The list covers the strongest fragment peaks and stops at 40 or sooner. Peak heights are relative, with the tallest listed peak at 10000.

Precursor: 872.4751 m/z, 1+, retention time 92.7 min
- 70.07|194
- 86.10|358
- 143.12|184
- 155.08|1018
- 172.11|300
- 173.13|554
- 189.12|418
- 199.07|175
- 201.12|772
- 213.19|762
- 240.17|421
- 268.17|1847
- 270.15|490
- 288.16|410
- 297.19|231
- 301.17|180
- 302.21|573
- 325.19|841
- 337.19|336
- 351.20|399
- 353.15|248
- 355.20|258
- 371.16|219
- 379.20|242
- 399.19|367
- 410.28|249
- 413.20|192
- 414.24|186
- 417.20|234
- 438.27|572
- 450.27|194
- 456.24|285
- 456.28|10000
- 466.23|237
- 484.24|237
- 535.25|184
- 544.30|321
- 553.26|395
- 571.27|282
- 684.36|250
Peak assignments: {"immonium P": 70.07, "immonium L/I": 86.10, "int(PG)": 155.08, "a2": 173.13, "y2": 189.12, "b2": 201.12, "int(PGL)": 268.17, "b3": 288.16, "y3": 302.21, "int(PGLG)": 325.19, "int(SEPG)": 371.16, "b4-H2O": 399.19, "b4": 417.20, "y5": 456.28, "b6-H2O": 553.26, "b6": 571.27, "b7": 684.36}
Candidate sequences:
1. SISEPGLGL | confident, 99%
PTMs: none | Monoisotopic mass: 871.4651 Da | Cleavages seen: 5 of 8 | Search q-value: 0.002 | From protein: DNA-directed RNA polymerase III subunit RPC8 (POLR3H, Q9Y535) | Order taken from the database: S1-I2, P5-G6, G8-L9

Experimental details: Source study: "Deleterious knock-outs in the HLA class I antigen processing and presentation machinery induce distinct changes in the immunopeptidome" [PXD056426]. The origin of the sample is Homo sapiens. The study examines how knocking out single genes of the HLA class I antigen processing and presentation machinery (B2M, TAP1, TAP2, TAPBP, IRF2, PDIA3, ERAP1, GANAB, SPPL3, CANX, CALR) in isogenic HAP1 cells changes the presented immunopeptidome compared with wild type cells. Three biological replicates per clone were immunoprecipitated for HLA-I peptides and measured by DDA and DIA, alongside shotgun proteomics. Protease treatment was omitted before the peptides were measured. Acquisition details: instrument Q Exactive HF, fragmentation HCD.